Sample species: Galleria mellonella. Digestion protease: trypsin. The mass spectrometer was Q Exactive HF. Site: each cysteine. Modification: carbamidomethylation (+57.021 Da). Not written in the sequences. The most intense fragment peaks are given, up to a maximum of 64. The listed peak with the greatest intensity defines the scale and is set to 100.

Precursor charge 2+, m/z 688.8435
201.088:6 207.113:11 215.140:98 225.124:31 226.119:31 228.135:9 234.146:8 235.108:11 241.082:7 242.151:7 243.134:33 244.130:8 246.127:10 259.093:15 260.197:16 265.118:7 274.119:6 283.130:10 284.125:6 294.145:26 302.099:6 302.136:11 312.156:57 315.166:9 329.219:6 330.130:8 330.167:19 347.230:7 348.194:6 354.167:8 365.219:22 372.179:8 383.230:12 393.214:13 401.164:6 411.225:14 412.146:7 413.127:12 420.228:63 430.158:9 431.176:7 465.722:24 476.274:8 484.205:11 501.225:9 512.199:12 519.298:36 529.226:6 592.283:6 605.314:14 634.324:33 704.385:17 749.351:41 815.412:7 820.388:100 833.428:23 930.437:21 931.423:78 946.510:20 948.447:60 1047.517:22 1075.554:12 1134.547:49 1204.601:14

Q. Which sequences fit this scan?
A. ELSVQADDVCLK
Conf.: high
Alternatives: nothing close

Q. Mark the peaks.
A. 215.140 is a2, 225.124 is b2-H2O, 228.135 is internal VQ, 243.134 is b2, 260.197 is y2, 302.099 is internal ADD, 312.156 is b3-H2O, 315.166 is internal SVQ, 330.130 is internal DDV, 330.167 is b3, 401.164 is internal ADDV, 411.225 is b4-H2O, 420.228 is y3, 430.158 is internal QADD, 465.722 is y8-H2O^2, 519.298 is y4, 634.324 is y5, 749.351 is y6, 820.388 is y7, 930.437 is y8-H2O, 931.423 is y8-NH3, 948.447 is y8, 1047.517 is y9, 1134.547 is y10

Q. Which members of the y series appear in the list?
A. y2, y3, y4, y5, y6, y7, y8, y9 and y10.

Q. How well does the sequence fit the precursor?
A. The calculated m/z equals 688.8399; accordingly, the error equals +5.2 ppm.

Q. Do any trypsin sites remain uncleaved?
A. There are none.